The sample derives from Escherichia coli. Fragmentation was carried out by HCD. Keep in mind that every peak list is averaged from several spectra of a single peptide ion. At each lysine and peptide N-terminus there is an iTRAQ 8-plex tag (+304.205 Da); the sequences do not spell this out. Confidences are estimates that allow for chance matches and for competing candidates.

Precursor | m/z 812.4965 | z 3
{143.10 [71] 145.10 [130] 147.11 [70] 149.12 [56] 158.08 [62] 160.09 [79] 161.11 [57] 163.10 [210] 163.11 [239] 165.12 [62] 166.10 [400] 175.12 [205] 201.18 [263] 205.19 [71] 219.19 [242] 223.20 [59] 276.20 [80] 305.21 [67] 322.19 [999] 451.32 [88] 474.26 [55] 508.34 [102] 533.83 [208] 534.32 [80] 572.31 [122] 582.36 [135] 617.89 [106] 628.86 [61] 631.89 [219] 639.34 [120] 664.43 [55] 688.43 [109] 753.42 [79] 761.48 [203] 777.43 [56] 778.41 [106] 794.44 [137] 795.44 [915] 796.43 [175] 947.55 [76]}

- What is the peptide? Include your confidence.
  TKNNPVLIGEPGVGK
Estimated probability: 0.99

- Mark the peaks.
  631.89 (b6++); 533.83 (b4++); 761.48 (y5); 582.36 (b5++); 688.43 (b7++); 508.34 (y2); 451.32 (y1); 534.32 (b4++ 13C); 947.55 (y7); 305.21 (whole tag); 664.43 (y4)

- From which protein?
  Chaperone protein ClpB (clpB, P63284), residues 198 to 212.

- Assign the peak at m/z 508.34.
  Identity of m/z 508.34: y2 - the last 2 residues (GK), charge 1+.

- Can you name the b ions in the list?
  b4, b5, b6 and b7.

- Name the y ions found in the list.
  y1, y2, y4, y5 and y7.